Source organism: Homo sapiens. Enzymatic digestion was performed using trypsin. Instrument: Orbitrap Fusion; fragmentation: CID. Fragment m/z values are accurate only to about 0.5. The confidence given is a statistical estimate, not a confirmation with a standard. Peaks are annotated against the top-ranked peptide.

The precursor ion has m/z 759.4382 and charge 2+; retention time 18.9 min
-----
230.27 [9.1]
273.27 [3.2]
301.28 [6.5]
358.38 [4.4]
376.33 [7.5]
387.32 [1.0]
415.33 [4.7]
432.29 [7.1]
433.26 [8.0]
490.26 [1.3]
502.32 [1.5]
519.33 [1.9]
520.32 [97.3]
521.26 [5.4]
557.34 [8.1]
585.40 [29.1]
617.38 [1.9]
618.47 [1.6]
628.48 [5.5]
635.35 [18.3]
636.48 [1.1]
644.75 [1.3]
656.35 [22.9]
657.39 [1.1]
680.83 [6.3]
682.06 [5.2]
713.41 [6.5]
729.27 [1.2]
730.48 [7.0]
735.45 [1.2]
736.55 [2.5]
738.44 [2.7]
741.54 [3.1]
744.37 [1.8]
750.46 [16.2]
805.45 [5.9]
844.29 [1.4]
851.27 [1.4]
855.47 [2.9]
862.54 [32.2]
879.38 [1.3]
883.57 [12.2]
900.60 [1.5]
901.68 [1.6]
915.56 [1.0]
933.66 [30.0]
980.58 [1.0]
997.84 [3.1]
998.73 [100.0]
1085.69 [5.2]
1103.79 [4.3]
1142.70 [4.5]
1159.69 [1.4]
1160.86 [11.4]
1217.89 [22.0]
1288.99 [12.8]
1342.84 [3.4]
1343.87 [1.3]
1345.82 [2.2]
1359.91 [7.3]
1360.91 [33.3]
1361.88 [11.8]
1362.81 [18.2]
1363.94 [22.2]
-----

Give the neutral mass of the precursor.
Using (m/z − 1.00728) × 2, the mass is 1516.862 Da.

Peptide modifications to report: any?
Modified: yes (acetylation on the N-terminus, a TMT 6/10/11-plex tag on K4, acetylation on K7 and a TMT 6/10/11-plex tag on K11).

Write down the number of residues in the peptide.
Residue count: 11.

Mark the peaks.
- 376.33: y1
- 433.26: y2
- 520.32: y3
- 635.35: y4
- 805.45: y5
- 862.54: y6
- 933.66: y7
- 585.40: b4
- 656.35: b5
- 713.41: b6
- 883.57: b7
- 998.73: b8
- 1085.69: b9
- 1142.70: b10
- 358.38: y1-H2O
- 415.33: y2-H2O
- 915.56: y7-H2O
- 980.58: b8-H2O
- 557.34: a4
- 628.48: a5
- 855.47: a7
- 750.46: p-H2O++
- 521.26: y3 isotope
- 636.48: y4 isotope
- 657.39: b5 isotope

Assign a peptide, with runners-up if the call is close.
[Acetyl]-AGGK[TMT6plex]AGK[Acetyl]DSGK[TMT6plex]
Confidence: confident

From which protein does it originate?
Histone H2A.Z (H2AZ1, P0C0S5), residues 2 to 12 (shared; other genes: 1).